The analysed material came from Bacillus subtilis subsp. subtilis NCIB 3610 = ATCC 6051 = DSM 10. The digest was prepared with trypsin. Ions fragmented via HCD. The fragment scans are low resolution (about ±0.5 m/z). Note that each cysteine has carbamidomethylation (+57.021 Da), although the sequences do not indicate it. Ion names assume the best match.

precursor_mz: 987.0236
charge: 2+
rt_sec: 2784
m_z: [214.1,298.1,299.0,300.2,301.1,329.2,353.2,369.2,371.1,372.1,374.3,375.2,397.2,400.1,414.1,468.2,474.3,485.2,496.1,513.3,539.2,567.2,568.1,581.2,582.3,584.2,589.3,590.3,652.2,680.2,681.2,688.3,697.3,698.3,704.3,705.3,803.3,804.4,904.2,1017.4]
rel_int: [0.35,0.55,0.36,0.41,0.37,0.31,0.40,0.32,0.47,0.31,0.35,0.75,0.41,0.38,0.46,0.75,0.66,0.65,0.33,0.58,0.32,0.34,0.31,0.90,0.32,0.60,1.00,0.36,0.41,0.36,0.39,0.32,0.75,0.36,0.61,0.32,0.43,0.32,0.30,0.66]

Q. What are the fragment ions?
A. y(3)+ at 374.3, y(5)+ at 589.3, y(6)+ at 704.3, y(7)+ at 803.3, y(12)++ at 688.3, b(3)+ at 298.1, b(4)+ at 369.2, b(7)+ at 697.3, b(6)-NH3+ at 581.2, b(6)-NH3+ iso1 at 582.3, y(5)+ iso1 at 590.3, b(7)+ iso1 at 698.3, y(6)+ iso1 at 705.3

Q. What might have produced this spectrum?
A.
* LALADNVPYNVVDSQNLK [0.99]

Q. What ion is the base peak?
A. m/z 589.3 is assigned as y(5)+, that is, the last 5 residues (SQNLK), charge 1+.

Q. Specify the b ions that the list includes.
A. b3, b4 and b7.

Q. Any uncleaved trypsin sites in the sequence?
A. None were missed.